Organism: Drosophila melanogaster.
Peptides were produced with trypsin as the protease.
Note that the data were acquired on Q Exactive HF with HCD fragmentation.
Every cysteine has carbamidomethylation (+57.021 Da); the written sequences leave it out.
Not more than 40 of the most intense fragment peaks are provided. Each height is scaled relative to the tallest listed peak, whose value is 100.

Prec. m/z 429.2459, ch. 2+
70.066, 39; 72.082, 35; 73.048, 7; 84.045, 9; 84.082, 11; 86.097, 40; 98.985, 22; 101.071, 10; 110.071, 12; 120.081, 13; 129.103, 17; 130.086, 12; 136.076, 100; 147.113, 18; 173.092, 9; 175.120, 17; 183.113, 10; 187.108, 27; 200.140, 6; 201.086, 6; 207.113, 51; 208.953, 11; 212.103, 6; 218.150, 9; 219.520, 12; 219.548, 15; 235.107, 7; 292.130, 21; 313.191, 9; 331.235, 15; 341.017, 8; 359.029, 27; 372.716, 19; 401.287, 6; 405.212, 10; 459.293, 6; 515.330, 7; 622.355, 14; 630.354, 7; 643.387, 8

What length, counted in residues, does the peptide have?
Residue count: 7.

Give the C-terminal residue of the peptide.
Arginine (R).

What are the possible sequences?
DVQLQVR - fairly high, 95%

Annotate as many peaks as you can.
72.082 is immonium V; 84.045 is immonium Q-NH3; 86.097 is immonium L/I; 101.071 is immonium Q; 175.120 is y1; 187.108 is a2; 515.330 is y4; 643.387 is y5

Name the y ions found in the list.
y1, y4 and y5.

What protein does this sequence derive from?
RE51958p (CG6045, Q86NS1), residues 748 to 754; number of other genes with the same peptide: 1.

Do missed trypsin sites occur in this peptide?
None present.